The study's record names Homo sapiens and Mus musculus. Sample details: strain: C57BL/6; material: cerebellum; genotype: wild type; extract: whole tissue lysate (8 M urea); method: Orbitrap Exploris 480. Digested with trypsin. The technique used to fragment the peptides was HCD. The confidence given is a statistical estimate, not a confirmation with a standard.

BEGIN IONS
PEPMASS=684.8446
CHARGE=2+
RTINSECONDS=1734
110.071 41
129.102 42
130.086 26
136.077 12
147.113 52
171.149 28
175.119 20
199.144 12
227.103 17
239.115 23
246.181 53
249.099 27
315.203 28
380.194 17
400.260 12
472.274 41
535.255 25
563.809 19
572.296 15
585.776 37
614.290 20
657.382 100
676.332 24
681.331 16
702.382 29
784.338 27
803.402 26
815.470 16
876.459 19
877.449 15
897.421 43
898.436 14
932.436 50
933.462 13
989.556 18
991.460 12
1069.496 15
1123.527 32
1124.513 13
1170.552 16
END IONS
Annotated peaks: 147.113 = y1 +K, 246.181 = y2 +V, 472.274 = y4 +PE, 803.402 = y7 +DCI, 932.436 = y8 +E, 1069.496 = y9 +H, 535.255 = y9 2+, 1170.552 = y10 +T, 585.776 = y10 2+, 199.144 = b2 +VV, 681.331 = b6, 784.338 = b7 +C, 897.421 = b8 +I, 1123.527 = b10 +PE, 129.102 = y1-H2O, 130.086 = y1-NH3, 171.149 = a2, 676.332 = precursor-NH3 2+, 227.103 = internal PE, 239.115 = internal TH, 110.071 = imm. H
Rank 1: VVTHEDCIPEVK, 99%
Formula: C59H97N15O20S
Theoretical neutral mass: 1367.6755 Da
Mass error: -0.6 ppm
Matched intensity: 61%
Backbone bonds with an ion: 9 of 11
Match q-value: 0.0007
Neutral mass: 1367.675 Da